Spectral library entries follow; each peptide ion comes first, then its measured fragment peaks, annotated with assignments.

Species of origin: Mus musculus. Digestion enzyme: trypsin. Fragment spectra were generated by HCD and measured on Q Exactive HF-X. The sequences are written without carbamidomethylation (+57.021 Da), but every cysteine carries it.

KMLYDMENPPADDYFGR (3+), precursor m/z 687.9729
102.056: 0.09 <immonium E>
104.053: 0.08 <immonium M>
120.081: 0.06 <immonium F>
129.102: 0.15
136.076: 0.14 <immonium Y>
175.119: 0.05 <y1>
215.729: 0.04
226.083: 0.04
349.184: 0.04
373.228: 0.05 <b3>
379.210: 0.05 <y3>
381.179: 0.04 <int PPAD>
392.183: 0.04 <int LYD>
462.268: 0.05
470.712: 0.23 <y8²⁺>
519.239: 1.00 <y9²⁺>
536.291: 0.06 <b4>
542.273: 0.17 <y4>
559.233: 0.07
596.222: 0.04
618.359: 0.10
651.318: 0.13 <b5>
657.299: 0.15 <y5>
674.829: 0.04
675.330: 0.04
765.435: 0.06
772.327: 0.16 <y6>
782.358: 0.12 <b6>
822.389: 0.04
843.364: 0.23 <y7>
872.376: 0.04
911.402: 0.18 <b7>
921.486: 0.03
922.382: 0.05
925.459: 0.05
940.417: 0.81 <y8>
980.422: 0.05
1008.421: 0.11 <b8-NH3>
1025.444: 0.28 <b8>
1037.469: 0.22 <y9>
Estimated probability: 99%

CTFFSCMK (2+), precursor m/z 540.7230
101.072: 0.22
104.054: 0.11 <immonium M>
110.072: 0.10
120.081: 1.00 <immonium F>
129.103: 0.39 <y1-H2O>
130.087: 0.18 <y1-NH3>
133.043: 0.30 <a1>
136.076: 0.14
147.113: 0.35 <y1>
166.087: 0.76
171.077: 0.16
184.072: 0.09
189.070: 0.12
201.123: 0.32
212.067: 0.11
229.094: 0.25
229.119: 0.09
234.091: 0.24 <a2>
244.075: 0.10 <b2-H2O>
262.086: 0.15 <b2>
278.154: 0.11 <y2>
296.198: 0.12
342.175: 0.11
403.195: 0.09
525.217: 0.22 <y4>
531.299: 0.12
537.293: 0.11
538.294: 0.14
574.264: 0.19
648.372: 0.24
652.316: 0.13
653.322: 0.20
672.286: 0.29 <y5>
739.338: 0.12
766.405: 0.18
785.325: 0.09
802.352: 0.20
819.354: 0.34 <y6>
879.488: 0.09
911.467: 0.10
Estimated probability: 90%